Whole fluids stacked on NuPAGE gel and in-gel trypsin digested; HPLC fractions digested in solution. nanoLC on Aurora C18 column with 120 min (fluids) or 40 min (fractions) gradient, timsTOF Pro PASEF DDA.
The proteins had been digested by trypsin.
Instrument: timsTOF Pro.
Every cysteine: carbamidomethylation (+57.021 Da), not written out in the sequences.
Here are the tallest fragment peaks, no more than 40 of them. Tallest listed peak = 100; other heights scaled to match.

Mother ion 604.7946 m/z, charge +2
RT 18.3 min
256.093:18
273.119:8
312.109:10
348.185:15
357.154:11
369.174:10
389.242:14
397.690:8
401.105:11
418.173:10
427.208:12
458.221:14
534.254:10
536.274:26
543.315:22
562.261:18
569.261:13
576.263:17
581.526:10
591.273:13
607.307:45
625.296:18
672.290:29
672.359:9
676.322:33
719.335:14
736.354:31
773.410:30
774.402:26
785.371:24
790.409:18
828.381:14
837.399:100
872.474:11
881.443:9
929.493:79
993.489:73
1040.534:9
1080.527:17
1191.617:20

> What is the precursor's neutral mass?
By the relation M = (m/z − 1.00728) × 2, M is 1207.575 Da.

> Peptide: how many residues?
Number of residues: 11.

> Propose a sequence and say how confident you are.
SQGVTEAM(ox)LEK, 99%

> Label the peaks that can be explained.
* 389.242 = y3 +LEK
* 536.274 = y4 +M(ox)
* 607.307 = y5 +A
* 736.354 = y6 +E
* 837.399 = y7 +T
* 993.489 = y9 +GV
* 273.119 = b3 +SQG
* 543.315 = y5-CH4SO
* 672.359 = y6-CH4SO
* 719.335 = y6-NH3
* 872.474 = y8-CH4SO
* 929.493 = y9-CH4SO
* 256.093 = b3-NH3

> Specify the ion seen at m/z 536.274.
The ion y4 accounts for m/z 536.274: the last 4 residues (MLEK), charge 1+.